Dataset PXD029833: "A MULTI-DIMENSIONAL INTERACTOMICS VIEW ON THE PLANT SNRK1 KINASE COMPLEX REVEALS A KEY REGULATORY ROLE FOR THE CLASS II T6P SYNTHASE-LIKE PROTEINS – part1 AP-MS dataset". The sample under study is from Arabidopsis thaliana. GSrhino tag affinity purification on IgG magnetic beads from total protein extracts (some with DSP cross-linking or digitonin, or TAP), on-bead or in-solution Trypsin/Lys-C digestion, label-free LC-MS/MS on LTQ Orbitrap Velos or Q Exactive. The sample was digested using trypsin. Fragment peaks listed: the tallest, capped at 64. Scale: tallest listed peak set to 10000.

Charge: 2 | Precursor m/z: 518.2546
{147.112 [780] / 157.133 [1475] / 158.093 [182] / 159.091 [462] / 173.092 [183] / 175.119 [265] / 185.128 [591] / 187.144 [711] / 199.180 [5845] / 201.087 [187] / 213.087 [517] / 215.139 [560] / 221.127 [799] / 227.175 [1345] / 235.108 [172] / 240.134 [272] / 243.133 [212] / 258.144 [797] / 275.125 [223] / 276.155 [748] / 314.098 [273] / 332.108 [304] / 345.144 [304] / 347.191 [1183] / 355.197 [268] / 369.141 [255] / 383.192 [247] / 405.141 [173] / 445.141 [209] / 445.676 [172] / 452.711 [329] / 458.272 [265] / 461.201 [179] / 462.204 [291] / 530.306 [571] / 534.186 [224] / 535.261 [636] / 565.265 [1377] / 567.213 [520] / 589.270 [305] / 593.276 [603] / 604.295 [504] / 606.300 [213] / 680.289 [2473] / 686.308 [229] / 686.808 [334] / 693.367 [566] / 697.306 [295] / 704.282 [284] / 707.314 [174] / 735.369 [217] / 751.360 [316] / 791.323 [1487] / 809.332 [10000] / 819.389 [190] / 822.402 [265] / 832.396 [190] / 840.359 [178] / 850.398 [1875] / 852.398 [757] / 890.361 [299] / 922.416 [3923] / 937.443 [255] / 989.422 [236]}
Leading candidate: LLEDSMAEK, 99%
PTMs: none
Chemical formula: C43H74N10O17S
Precursor error: -0.7 ppm
Cleavages seen: 7 of 8
Precursor neutral mass: 1034.495 Da
Stretches of unproven order: S5-M6
Fragment matches:
y_1	147.112
int AE-CO	173.092
a_2	199.180
int AE	201.087
int LE-CO	215.139
b_2	227.175
int LE	243.133
y_2-H2O	258.144
y_2	276.155
int EDS-H2O	314.098
int EDS	332.108
y_3	347.191
int DSMA	405.141
y_8-H2O 2+	452.711
y_4-NH3	461.201
y_5	565.265
y_6	680.289
y_7-H2O	791.323
y_7	809.332
y_8	922.416